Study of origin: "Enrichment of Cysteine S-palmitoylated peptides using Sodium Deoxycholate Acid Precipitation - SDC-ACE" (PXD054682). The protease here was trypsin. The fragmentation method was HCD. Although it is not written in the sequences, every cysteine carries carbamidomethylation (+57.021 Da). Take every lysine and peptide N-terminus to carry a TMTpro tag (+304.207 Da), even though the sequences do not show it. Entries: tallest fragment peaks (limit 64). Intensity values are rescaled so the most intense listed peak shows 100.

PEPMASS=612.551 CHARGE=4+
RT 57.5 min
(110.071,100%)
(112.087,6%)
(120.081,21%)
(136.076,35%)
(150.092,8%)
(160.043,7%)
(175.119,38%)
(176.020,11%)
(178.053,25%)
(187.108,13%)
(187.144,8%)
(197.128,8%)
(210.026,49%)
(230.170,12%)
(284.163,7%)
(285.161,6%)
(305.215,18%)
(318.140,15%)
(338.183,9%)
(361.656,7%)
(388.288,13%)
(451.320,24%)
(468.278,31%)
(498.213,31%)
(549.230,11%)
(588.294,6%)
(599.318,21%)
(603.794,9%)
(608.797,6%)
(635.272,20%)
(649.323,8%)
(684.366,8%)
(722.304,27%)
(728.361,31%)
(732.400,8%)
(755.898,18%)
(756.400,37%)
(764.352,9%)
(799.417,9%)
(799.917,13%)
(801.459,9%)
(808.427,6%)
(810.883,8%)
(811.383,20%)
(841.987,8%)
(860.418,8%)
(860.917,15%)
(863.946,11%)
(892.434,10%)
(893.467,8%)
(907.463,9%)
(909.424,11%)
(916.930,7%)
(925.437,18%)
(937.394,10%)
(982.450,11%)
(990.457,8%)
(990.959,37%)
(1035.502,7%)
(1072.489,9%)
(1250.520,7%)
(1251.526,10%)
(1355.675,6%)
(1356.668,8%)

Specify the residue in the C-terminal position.
Arginine, R.

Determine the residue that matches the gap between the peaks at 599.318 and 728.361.
gap=129.043; residue=glutamate (E); residue mass=129.043

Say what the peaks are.
175.119 -> y1 +R, 338.183 -> y2 +Y, 498.213 -> y3 +C, 635.272 -> y4 +H, 318.140 -> y4 2+, 722.304 -> y5 +S, 361.656 -> y5 2+, 937.394 -> y7 +SQ, 1250.520 -> y10 +PTD, 810.883 -> y13 2+ +TLR, 860.418 -> y14 2+ +V, 990.457 -> y16 2+ +ME, 468.278 -> b1 +Y, 599.318 -> b2 +M, 728.361 -> b3 +E, 755.898 -> b10 2+, 799.417 -> b11 2+ +S, 110.071 -> imm(H), 112.087 -> imm(R-NH3), 136.076 -> imm(Y), 305.215 -> cleaved tag, 799.917 -> b11 2+ 13C, 860.917 -> y14 2+ 13C, 1251.526 -> y10 13C

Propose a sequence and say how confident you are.
YMEVTLRPTDSQSHCYR
Reliability: 99%
Other possibilities: nothing close

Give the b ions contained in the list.
b1, b2, b3, b10 and b11.

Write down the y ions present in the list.
y1, y2, y3, y4, y5, y7, y10, y13, y14 and y16.